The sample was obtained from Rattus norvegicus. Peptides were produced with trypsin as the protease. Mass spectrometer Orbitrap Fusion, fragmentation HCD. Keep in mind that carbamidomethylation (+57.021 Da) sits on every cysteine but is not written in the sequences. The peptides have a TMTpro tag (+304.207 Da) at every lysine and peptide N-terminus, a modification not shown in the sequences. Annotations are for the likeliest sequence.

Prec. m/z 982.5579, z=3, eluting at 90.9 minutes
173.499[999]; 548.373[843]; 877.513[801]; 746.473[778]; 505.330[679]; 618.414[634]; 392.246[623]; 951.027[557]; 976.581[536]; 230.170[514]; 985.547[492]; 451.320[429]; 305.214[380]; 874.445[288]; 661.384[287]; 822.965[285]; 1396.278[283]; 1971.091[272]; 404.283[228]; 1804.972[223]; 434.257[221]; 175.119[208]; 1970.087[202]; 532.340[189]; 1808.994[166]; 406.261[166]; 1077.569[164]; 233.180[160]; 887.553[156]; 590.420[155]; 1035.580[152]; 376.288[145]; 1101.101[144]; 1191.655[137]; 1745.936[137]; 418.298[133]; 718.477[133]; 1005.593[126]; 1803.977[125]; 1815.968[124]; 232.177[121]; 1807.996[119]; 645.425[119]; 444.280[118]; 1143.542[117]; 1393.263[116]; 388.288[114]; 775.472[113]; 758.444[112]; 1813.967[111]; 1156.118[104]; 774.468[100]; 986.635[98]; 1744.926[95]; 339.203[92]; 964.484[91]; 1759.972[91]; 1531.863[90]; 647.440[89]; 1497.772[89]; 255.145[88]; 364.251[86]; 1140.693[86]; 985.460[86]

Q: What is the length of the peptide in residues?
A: Length: 21 residues.

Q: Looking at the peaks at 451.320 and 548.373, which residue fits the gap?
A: A gap of 97.053 fits proline (P), residue mass 97.053.

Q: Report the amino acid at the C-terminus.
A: Lysine, i.e. K.

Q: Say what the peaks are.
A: y2 548.373, b5 877.513, b4 746.473, b2 505.330, b3 618.414, b1 392.246, b6 976.581, y15^2+ 985.547, y1 451.320, tag ion 305.214, y12^2+ 822.965, y15 isotope 1971.091, y15 1970.087, b17-NH3^2+ 1077.569, a3 590.420, a4 718.477, y11^2+ 758.444, y18-NH3^2+ 1156.118, int. PLQ 339.203, y3 647.440, a1 364.251

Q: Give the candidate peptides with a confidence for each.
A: SLLQMVPLDEGTSERPLQVPK 99%
Apparently also in the isolation window: ELNLILTTGGTGFAPR [z=2] - y1 175.119, b3 661.384, b4 774.468, b5 887.553, y10 964.484